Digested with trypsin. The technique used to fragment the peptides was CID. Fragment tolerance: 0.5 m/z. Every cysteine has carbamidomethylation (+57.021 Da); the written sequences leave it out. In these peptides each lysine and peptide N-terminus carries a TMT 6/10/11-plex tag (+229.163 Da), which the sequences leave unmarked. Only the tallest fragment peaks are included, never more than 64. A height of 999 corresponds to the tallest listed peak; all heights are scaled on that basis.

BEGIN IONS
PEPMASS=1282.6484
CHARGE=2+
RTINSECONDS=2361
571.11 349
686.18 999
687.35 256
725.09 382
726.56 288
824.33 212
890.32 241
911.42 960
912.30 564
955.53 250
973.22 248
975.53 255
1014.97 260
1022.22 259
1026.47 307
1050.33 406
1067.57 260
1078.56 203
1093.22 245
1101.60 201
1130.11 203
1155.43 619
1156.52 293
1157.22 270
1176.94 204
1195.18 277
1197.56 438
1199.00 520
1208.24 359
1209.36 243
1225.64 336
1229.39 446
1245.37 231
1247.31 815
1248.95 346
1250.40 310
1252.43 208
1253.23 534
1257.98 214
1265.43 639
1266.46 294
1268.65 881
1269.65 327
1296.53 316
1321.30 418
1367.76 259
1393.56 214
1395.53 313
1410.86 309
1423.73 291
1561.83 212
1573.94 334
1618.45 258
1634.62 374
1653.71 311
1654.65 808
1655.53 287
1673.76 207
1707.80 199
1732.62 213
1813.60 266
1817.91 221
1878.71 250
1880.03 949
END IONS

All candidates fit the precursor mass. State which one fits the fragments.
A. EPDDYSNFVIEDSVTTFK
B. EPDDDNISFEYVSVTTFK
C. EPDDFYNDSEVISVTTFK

Selected: A, EPDDYSNFVIEDSVTTFK.

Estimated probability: 0.99
Fragment annotation: 571.11 -> b3; 686.18 -> b4; 687.35 -> b4 13C; 725.09 -> y4; 824.33 -> y5; 911.42 -> y6; 912.30 -> y6 13C; 1022.22 -> a7; 1026.47 -> y7; 1050.33 -> b7; 1155.43 -> y8; 1156.52 -> y8 13C; 1197.56 -> b8; 1268.65 -> y9; 1269.65 -> y9 13C; 1296.53 -> b9; 1367.76 -> y10; 1653.71 -> b12; 1878.71 -> y14